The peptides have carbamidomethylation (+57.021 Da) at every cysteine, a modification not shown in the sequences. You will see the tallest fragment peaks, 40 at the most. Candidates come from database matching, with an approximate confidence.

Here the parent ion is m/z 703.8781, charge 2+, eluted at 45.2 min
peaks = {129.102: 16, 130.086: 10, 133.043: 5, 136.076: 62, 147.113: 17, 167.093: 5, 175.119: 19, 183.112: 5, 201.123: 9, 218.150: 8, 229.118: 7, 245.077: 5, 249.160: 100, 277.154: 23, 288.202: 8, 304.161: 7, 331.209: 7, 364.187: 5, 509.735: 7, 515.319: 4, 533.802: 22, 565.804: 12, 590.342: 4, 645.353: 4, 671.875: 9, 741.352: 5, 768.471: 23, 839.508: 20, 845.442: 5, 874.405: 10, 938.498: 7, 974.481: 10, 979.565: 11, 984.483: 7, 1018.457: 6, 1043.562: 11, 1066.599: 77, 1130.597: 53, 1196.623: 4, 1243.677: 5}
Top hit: YISGM(ox)APRPSLAK
Match probability: 99%
PTMs: oxidation on M5 | Chemical formula: C62H103N17O18S | Monoisotopic mass: 1405.7388 Da | Intensity explained: 78% | Bond coverage: 8 of 12 | Source protein: Vitronectin (VTN, P04004) | Protein positions: 355-367 | Protein's organism: Homo sapiens | Precursor neutral mass: 1405.742 Da
Interpreted peaks: 129.10 is y1-H2O, 130.09 is y1-NH3, 136.08 is imm(Y), 147.11 is y1, 201.12 is y2-NH3, 218.15 is y2, 249.16 is a2, 277.15 is b2, 364.19 is b3, 515.32 is y5, 533.80 is y11-CH4SO²⁺, 565.80 is y11²⁺, 671.88 is parent-CH4SO²⁺, 768.47 is y7, 839.51 is y8, 979.57 is y10-CH4SO, 1043.56 is y10, 1066.60 is y11-CH4SO, 1130.60 is y11, 1243.68 is y12

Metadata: Species of origin: Homo sapiens. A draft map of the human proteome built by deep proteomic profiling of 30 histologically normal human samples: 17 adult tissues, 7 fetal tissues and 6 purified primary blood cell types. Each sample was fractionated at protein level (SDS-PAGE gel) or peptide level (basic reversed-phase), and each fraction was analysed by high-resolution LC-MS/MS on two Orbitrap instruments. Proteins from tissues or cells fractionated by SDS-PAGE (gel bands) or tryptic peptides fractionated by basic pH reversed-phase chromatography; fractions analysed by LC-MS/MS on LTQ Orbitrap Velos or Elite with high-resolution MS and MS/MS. Experimental condition: clinical group: histologically normal; time: adult; material: gallbladder; extract: basic reversed-phase peptide fractionation; method: basic reversed-phase fractionation, LTQ Orbitrap Elite; fraction: 15. Fragmentation type: HCD.